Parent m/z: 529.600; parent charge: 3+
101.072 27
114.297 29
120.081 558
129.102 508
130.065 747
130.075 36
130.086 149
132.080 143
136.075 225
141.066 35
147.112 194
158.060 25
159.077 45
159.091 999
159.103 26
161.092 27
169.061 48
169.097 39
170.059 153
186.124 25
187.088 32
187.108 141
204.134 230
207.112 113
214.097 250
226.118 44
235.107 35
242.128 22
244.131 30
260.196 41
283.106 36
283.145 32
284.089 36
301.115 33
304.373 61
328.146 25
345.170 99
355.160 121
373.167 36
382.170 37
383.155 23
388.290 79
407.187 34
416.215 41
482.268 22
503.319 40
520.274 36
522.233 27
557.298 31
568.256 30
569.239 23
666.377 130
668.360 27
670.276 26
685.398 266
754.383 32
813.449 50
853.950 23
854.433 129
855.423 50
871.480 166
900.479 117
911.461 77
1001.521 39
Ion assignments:
y1	147.112
y2	260.196
y3	388.290
y4	503.319
y5	666.377
y6	813.449
y7	900.479
y8	1001.521
b3	301.115
y1-H2O	129.102
y1-NH3	130.086
b2-NH3	169.061
b3-H2O	283.106
b3-NH3	284.089
b4-H2O	382.170
b4-NH3	383.155
b5-H2O	568.256
b5-NH3	569.239
b6-NH3	670.276
a1	101.072
int. SF-CO	207.112
int. SF	235.107
int. DK	244.131
int. YDKI	520.274
int. WTSF	522.233
imm(F)	120.081
imm(Y)	136.075
imm(W)	159.091
Top candidate: QGDVWTSFYDKIK (0.99)
Calculated mass: 1585.7777 Da; Share of listed intensity explained: 53%; Cleavages seen: 9 of 12; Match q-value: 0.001; Order not fixed by the main ion series: Q1-D3, V4-W5

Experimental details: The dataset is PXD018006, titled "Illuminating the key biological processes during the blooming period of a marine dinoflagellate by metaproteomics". Taxon: Prorocentrum donghaiense. Conditions of this sample: material: cells (field phytoplankton); setting: coastal sea, dinoflagellate bloom area; extract: tryptic peptides, high-pH reversed-phase fraction. Digestion enzyme: trypsin. Setup: Q Exactive HF, HCD.